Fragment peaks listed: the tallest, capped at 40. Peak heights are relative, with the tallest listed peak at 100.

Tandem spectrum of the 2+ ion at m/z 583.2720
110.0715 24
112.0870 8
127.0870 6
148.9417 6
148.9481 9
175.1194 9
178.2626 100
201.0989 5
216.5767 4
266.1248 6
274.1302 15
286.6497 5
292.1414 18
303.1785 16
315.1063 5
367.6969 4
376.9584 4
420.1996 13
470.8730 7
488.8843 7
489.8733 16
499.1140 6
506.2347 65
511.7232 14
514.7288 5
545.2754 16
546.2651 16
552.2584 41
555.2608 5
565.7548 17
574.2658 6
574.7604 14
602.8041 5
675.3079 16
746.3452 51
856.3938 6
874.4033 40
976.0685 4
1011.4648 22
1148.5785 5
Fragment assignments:
mz,ion
175.1194,y1
303.1785,y2
546.2651,y5
675.3079,y6
746.3452,y7
874.4033,y8
1011.4648,y9
506.2347,y9++
292.1414,b3
420.1996,b4
856.3938,y8-H2O
274.1302,b3-H2O
127.0870,a2
574.2658,precursor-H2O++
574.7604,precursor-NH3++
266.1248,int(HQ)
110.0715,imm. H
112.0870,imm. R-NH3
Putative IDs: {"GPHQAQ[+0.9840]GGEQR": "secure"}
Modified residues: deamidation on Q6
Calculated monoisotopic mass: 1164.5272 Da
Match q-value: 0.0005
Neutral mass: 1164.529 Da
Residues the ladder does not order: G1-P2, G7-E9

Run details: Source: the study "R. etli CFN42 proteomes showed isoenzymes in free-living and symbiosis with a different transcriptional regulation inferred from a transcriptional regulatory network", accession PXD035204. The biological source of the sample is Rhizobium etli CFN 42. Conditions of this sample: strain: CFN42; material: free-living cells; setting: free-living culture; time: 6 h growth; medium: minimal medium with ammonium chloride and succinate. Digestion was done with trypsin. Measured on LTQ (HCD).